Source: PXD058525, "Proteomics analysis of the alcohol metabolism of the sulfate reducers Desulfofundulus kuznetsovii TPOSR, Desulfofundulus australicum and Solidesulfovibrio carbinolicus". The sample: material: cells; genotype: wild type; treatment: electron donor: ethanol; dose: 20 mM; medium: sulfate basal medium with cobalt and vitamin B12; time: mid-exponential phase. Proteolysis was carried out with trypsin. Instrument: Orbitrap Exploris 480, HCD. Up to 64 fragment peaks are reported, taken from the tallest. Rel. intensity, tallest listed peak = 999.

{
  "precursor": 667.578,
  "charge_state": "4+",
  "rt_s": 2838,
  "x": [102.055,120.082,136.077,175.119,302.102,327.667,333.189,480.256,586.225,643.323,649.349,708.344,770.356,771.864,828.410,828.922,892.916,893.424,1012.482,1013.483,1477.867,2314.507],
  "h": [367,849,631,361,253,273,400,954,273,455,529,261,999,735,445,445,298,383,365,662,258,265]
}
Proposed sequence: DAFHDIALEIEERALADDYFASR (confidence 0.90)
Modified residues: none; Formula: C118H175N31O40; Calculated mass: 2666.2613 Da; Bond coverage: 9 of 22; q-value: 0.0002
Fragment assignments: y1 (175.119), y3 (333.189), y4 (480.256), y5 (643.323), y13(2+) (771.864), y14(2+) (828.410), y15(2+) (892.916), b5 (586.225), b7 (770.356), b9 (1012.482), E immonium (102.055), F immonium (120.082), Y immonium (136.077), y15(2+) 13C (893.424)